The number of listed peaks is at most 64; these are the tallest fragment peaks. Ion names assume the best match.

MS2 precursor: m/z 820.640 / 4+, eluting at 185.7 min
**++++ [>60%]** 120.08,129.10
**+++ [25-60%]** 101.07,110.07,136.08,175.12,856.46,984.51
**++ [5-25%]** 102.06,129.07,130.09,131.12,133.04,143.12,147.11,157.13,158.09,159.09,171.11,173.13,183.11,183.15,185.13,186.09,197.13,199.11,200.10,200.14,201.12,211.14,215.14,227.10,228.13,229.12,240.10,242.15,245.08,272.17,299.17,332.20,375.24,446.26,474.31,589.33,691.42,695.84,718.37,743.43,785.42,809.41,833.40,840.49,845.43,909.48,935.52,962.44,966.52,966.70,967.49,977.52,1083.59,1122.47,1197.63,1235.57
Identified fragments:
- 120.08: Imm-F
- 175.12: y1
- 110.07: Imm-H
- 101.07: Imm-Q
- 962.44: y8
- 375.24: y3
- 1122.47: y9
- 474.31: y4
- 695.84: b12(2+)
- 833.40: y7
- 718.37: y6
- 102.06: Imm-E
- 133.04: Imm-C(cam)
- 809.41: b14(2+)
- 589.33: y5
- 158.09: y1-NH3
- 299.17: internal-AIN
- 1235.57: y10
Candidate: FFKHFPELADSAINAQLDLC(cam)EDEDVSIR 0.90
Calculated monoisotopic mass: 3278.5554 Da; Matched intensity: 39%; Cleavages seen: 11 of 27

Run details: Taxonomy: Homo sapiens. The sample: material: peripheral blood mononuclear cells; treatment: inflammatory stimulation plus dexamethasone; extract: nuclear proteins; method: Q Exactive LC-MS/MS. Enzymatic digestion was performed using trypsin. Fragmentation type: HCD.